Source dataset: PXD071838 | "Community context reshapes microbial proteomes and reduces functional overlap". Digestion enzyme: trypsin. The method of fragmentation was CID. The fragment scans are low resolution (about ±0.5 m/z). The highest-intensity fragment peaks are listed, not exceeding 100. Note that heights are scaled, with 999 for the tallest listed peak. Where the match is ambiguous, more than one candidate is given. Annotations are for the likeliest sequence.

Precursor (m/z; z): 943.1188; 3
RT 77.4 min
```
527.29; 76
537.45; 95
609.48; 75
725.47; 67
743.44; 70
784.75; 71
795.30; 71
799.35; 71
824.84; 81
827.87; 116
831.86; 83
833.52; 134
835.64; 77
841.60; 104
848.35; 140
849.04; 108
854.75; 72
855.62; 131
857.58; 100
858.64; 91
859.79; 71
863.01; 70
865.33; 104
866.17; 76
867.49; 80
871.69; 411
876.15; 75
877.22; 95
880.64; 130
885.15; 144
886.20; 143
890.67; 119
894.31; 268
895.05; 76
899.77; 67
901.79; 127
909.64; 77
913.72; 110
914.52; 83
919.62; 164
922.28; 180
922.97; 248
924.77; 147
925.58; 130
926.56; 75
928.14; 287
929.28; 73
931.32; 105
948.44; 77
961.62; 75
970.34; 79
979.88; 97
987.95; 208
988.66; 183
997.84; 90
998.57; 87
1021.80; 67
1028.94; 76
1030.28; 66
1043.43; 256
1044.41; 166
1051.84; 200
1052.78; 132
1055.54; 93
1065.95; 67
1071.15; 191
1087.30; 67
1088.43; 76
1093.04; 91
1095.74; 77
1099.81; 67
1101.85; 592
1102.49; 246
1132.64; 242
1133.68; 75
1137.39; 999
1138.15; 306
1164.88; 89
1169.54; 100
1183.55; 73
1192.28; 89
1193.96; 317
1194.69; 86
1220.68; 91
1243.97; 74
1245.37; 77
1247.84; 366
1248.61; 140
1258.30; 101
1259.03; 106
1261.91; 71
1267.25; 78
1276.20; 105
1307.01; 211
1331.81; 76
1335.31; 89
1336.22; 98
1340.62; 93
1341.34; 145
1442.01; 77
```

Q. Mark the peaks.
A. 833.52 y7, 1132.64 y9 +WI, 867.49 y14^2+, 931.32 y15^2+ +Q, 987.95 y16^2+ +I, 1101.85 y18^2+ +VQ, 1137.39 y19^2+ +A, 1193.96 y20^2+ +L, 1258.30 y21^2+ +E, 1307.01 y22^2+ +P, 871.69 y22^3+, 1335.31 y23^2+ +G, 890.67 y23^3+, 725.47 b8, 848.35 b16^2+, 1247.84 b22^2+, 1276.20 b23^2+ +G, 1340.62 b24^2+ +E, 948.44 b10-18, 1133.68 y9 M+1

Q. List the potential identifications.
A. TGGPELAVQIQEHGYDWIKEEIGEE
Posterior probability: 99%

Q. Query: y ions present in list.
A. y7, y9, y14, y15, y16, y18, y19, y20, y21, y22 and y23.

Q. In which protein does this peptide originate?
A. Fe-S cluster assembly ATPase SufC (sufC, A0A928BTD7, Xylanibacter ruminicola), residues 227 to 251; the same sequence is also encoded elsewhere (other genes: 2).

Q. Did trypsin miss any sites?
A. The number of missed sites is 1: after K19.

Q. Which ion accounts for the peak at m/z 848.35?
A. Peak m/z 848.35 -> b16^2+: the first 16 residues (TGGPELAVQIQEHGYD), charge 2+.